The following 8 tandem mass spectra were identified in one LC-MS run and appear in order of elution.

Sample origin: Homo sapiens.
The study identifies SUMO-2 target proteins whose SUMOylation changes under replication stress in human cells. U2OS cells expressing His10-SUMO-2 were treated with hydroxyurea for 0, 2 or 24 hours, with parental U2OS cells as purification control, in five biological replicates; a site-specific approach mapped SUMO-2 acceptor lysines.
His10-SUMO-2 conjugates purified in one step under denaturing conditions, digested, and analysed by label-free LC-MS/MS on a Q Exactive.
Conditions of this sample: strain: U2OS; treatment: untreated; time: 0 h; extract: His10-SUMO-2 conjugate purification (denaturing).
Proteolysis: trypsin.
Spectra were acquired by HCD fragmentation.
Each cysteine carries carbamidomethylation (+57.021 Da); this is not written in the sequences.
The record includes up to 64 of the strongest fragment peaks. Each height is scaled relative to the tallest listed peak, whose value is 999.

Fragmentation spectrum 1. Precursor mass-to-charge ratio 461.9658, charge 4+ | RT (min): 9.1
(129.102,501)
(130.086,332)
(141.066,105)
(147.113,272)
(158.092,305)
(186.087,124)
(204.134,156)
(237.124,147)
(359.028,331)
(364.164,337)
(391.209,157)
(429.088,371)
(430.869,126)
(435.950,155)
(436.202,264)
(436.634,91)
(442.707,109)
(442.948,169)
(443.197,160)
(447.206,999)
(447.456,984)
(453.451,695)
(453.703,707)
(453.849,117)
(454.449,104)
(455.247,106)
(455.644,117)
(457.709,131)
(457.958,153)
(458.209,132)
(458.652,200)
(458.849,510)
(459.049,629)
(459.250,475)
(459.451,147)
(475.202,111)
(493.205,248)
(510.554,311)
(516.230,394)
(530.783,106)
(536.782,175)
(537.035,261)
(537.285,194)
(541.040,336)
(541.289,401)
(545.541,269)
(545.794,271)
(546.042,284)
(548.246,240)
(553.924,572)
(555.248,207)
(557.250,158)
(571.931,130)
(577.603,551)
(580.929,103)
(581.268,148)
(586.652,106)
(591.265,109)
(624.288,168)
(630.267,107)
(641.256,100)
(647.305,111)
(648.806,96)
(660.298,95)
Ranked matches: {"NAIGSRRHYCHECGK": "99%"}
Modifications: only the fixed ones; Precursor mass error: +1.2 ppm; Bond coverage: 8 of 14
Fragment matches: y13+++ = 553.924 | y14+++ = 577.603 | y1-H2O = 129.102 | y12+++ = 516.230 | y3 = 364.164 | y1-NH3 = 130.086 | a2 = 158.092 | y1 = 147.113 | y4 = 493.205 | y2 = 204.134 | precursor-NH3++++ 13C = 457.958 | precursor-NH3++++ 13C2 = 458.209 | precursor-NH3++++ = 457.709 | b2 = 186.087 | y4-H2O = 475.202 | y5 = 630.267

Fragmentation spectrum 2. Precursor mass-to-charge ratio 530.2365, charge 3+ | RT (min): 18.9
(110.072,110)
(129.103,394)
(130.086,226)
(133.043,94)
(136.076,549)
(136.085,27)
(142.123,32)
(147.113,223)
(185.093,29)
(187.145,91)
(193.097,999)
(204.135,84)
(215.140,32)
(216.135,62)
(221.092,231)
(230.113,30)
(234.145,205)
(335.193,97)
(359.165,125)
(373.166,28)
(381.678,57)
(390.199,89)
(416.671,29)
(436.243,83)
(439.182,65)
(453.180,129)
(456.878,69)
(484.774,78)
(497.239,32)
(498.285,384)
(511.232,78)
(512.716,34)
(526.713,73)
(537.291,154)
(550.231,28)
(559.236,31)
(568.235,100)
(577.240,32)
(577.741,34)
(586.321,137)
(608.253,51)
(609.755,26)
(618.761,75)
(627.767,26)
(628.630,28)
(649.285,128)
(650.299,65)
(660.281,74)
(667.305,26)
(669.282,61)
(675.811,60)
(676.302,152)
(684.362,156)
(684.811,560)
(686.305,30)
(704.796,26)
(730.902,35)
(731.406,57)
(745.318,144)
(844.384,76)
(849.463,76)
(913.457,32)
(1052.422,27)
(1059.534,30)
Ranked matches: {"GYACRHCFTTTSK": "99%"}
Modifications: only the fixed ones; Precursor mass error: -2.9 ppm; Bond coverage: 11 of 12
Fragment matches: a2 = 193.097 | y11++ = 684.811 | immonium Y = 136.076 | y1-H2O = 129.103 | b2 = 221.092 | y1-NH3 = 130.086 | y1 = 147.113 | y2 = 234.145 | y6 = 684.362 | y5 = 537.291 | y11-NH3++ = 676.302 | b6 = 745.318 | b7++ = 453.180 | y10++ = 649.285 | immonium H = 110.072 | b9-H2O++ = 568.235 | y3 = 335.193 | immonium C(cam) = 133.043 | y4 = 436.243 | y12+++ = 511.232 | y7 = 844.384 | b10-H2O++ = 618.761 | b8++ = 526.713 | y11+++ = 456.878 | y2-H2O = 216.135 | b11-H2O++ = 669.282 | y11-H2O++ = 675.811 | b5 = 608.253 | b9++ 13C = 577.741 | b9++ = 577.240 | b6++ = 373.166 | b8 = 1052.422 | b10++ = 627.767

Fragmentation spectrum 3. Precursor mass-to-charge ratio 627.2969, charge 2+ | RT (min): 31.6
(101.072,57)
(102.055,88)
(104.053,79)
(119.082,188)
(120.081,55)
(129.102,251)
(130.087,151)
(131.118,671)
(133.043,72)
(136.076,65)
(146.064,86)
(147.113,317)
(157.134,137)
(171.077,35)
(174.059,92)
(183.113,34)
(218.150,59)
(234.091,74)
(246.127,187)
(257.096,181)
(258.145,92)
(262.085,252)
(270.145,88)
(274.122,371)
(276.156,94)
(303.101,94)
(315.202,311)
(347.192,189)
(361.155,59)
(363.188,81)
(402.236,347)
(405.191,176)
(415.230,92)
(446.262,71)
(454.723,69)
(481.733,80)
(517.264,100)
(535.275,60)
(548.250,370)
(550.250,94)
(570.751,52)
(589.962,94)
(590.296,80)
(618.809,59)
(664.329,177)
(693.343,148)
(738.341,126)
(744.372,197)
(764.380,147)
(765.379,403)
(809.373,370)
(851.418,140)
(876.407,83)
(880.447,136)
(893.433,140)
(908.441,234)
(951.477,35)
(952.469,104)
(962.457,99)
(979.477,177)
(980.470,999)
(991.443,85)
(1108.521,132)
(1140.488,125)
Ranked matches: {"LCSQTFDSPAK": "99%"}
Modifications: only the fixed ones; Precursor mass error: +2.8 ppm; Bond coverage: 10 of 10
Fragment matches: y9 = 980.470 | y7 = 765.379 | b2 = 274.122 | y4 = 402.236 | y1 = 147.113 | y3 = 315.202 | y1-H2O = 129.102 | a2 = 246.127 | y6 = 664.329 | y1-NH3 = 130.087 | y8 = 893.433 | y10 = 1140.488 | y5 = 517.264 | y9-H2O = 962.457 | y8-NH3 = 876.407 | y9-H2O++ = 481.733 | immonium C(cam) = 133.043 | b3 = 361.155 | y2 = 218.150 | immonium Q = 101.072 | immonium F = 120.081 | y10++ = 570.751

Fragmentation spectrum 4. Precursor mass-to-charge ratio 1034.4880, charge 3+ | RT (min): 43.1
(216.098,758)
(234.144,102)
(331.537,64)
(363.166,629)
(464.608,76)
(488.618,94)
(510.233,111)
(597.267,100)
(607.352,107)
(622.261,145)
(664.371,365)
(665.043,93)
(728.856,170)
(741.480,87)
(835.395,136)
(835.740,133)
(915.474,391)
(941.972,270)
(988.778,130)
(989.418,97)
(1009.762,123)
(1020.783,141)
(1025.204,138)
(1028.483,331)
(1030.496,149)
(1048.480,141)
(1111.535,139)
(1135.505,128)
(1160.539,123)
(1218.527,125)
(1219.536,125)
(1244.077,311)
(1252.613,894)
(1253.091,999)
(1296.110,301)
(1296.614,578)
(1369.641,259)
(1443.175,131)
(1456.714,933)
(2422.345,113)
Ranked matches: {"TNFFSPGEHSNPSNKPTVEDNHGPYISK as its M+1 isotope": "90%"}
Modifications: none; Bond coverage: 11 of 27
Fragment matches: y13 = 1456.714 | b2 = 216.098 | b3 = 363.166 | y24++ 13C = 1296.614 | y8 = 915.474 | y6 = 664.371 | precursor-NH3+++ = 1028.483 | y23-NH3++ = 1244.077 | y24++ = 1296.110 | y17++ = 941.972 | y25++ = 1369.641 | y13++ = 728.856 | y9 = 1030.496 | int PGEHSN = 622.261 | y26++ = 1443.175 | b11 13C = 1219.536 | b11 = 1218.527 | b4 = 510.233 | y5 = 607.352 | y2 = 234.144 | b5 = 597.267

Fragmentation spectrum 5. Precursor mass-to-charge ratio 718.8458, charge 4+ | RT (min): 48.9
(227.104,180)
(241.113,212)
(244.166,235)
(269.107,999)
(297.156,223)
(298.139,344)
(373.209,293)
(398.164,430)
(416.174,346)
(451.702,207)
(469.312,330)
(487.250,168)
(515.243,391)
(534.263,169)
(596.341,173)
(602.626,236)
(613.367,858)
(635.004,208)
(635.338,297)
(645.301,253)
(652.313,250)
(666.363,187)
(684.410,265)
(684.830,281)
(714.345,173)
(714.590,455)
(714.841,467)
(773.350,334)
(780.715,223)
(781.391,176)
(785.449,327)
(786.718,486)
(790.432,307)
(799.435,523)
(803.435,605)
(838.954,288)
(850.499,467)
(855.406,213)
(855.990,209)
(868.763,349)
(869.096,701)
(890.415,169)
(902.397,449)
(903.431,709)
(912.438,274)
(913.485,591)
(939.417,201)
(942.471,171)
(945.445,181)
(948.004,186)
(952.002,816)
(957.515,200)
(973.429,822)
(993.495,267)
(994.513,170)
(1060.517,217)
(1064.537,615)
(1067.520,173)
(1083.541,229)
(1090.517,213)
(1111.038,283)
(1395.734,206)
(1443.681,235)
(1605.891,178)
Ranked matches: {"HMFVHTGEKPHQCSICWRSFSLK": "90%"}
Modifications: only the fixed ones; Precursor mass error: +0.7 ppm; Bond coverage: 10 of 22
Fragment matches: b2 = 269.107 | y14++ = 903.431 | y21+++ 13C = 869.096 | y19+++ = 786.718 | precursor-NH3++++ 13C = 714.841 | precursor-NH3++++ = 714.590 | b3-H2O = 398.164 | b4 = 515.243 | y21+++ = 868.763 | b3 = 416.174 | y18++ = 1111.038 | y22+++ = 912.438 | b5 = 652.313 | y14+++ = 602.626 | y11 = 1443.681 | y8 = 1083.541 | y17++ = 1060.517 | a2 = 241.113 | b8 = 939.417 | precursor-H2O++++ = 714.345 | b9 = 1067.520 | b9++ = 534.263 | a4 = 487.250

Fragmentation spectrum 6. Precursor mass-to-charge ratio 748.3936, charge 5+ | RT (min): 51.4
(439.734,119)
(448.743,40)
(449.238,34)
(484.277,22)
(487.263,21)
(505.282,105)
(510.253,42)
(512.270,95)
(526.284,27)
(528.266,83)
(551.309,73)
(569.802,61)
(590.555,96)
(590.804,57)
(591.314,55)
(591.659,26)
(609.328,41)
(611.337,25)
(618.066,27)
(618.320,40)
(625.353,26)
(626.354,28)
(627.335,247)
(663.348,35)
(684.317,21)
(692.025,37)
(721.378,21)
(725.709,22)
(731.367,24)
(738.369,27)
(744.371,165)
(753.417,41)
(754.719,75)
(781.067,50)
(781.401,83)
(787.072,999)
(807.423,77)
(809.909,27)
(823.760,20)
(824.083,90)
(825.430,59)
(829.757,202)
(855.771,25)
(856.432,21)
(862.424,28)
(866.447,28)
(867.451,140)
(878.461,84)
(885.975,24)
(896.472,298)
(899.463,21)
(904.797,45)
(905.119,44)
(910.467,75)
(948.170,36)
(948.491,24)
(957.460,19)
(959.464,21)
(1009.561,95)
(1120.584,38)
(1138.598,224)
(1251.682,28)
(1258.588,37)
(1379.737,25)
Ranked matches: {"TPETVVPTALELQPSTSTDRPVTSEPTSQATRGRK": "85%"}
Modifications: none; Precursor mass error: +2.3 ppm; Bond coverage: 13 of 34
Fragment matches: y22+++ = 787.072 | b9 = 896.472 | b6 = 627.335 | b11 = 1138.598 | y23+++ = 829.757 | y24+++ = 867.451 | b10 = 1009.561 | int PTALE = 512.270 | b9-H2O = 878.461 | b5 = 528.266 | b8-H2O = 807.423 | y21+++ = 754.719 | y25+++ = 910.467 | y10++ = 551.309 | b8 = 825.430 | b5-H2O = 510.253 | b6-H2O = 609.328 | b11-H2O = 1120.584 | y19+++ = 692.025 | y26+++ = 948.170 | b12 = 1251.682 | int PETVV = 526.284 | int PTALEL = 625.353 | b13 = 1379.737 | y16++ = 885.975 | int LELQ = 484.277 | y20+++ = 725.709

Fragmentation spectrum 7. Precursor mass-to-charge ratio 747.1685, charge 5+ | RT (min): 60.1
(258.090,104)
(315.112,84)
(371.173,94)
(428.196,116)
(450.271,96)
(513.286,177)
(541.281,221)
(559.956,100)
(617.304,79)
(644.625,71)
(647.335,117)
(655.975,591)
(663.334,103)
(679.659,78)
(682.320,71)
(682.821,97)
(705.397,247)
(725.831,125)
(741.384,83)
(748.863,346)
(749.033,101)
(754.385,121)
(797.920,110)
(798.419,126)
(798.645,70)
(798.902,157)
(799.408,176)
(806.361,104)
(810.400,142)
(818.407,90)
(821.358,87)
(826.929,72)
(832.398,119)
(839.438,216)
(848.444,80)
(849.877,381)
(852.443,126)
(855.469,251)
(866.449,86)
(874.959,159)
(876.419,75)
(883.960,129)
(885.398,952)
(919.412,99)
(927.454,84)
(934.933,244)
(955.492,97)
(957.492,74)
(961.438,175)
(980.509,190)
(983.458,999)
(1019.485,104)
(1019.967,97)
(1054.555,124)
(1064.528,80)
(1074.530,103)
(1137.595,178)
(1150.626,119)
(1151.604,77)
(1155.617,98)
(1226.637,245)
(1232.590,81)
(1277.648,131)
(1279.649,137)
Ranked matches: {"LGPCLPLDLSRGSEVTAPVASDSSYRNECPRAEK": "90%"}
Modifications: only the fixed ones; Precursor mass error: +0.5 ppm; Bond coverage: 11 of 33
Fragment matches: y17++ = 983.458 | y15++ = 885.398 | y17+++ = 655.975 | y14++ = 849.877 | y12++ = 748.863 | y16++ = 934.933 | b5 = 541.281 | b16-H2O++ = 839.438 | a5 = 513.286 | b17-H2O++ = 874.959 | b17++ = 883.960 | b15++ 13C = 798.419 | b4 = 428.196 | b15++ = 797.920 | int PC = 258.090 | y13++ = 806.361 | int PCL = 371.173 | b8 = 866.449 | int GPC = 315.112 | y29+++ = 1064.528 | b16++ = 848.444 | y18+++ = 679.659

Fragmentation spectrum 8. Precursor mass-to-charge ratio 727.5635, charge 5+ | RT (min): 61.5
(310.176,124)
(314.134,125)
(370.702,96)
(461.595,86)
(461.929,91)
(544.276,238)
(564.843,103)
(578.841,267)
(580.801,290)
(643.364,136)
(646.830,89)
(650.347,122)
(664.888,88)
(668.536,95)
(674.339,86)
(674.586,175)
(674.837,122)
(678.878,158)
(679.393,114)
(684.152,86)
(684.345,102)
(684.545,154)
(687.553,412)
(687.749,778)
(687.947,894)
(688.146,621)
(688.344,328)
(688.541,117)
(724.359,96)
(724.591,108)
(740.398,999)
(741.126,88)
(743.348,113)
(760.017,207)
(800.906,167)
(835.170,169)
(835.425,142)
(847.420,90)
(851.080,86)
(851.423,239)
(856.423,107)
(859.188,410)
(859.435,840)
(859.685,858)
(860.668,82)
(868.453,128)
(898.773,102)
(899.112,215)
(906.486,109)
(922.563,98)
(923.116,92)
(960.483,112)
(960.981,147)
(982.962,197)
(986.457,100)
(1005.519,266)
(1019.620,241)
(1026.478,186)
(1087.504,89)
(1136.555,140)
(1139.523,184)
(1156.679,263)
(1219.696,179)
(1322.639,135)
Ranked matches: {"AEPHVLGRVFIHPESPSTGHYWMHQPVSFYK": "90%"}
Modifications: none; Precursor mass error: +1.0 ppm; Bond coverage: 12 of 30
Fragment matches: y6 = 740.398 | y8 = 1005.519 | y7-NH3 = 851.423 | y4 = 544.276 | y19+++ = 760.017 | y16++ = 982.962 | y17++ = 1026.478 | y19++ = 1139.523 | b11 = 1219.696 | b12++ = 678.878 | y9 = 1136.555 | y10 = 1322.639 | y7 = 868.453 | int PES = 314.134 | y2 = 310.176 | y11++ = 743.348 | y6++ = 370.702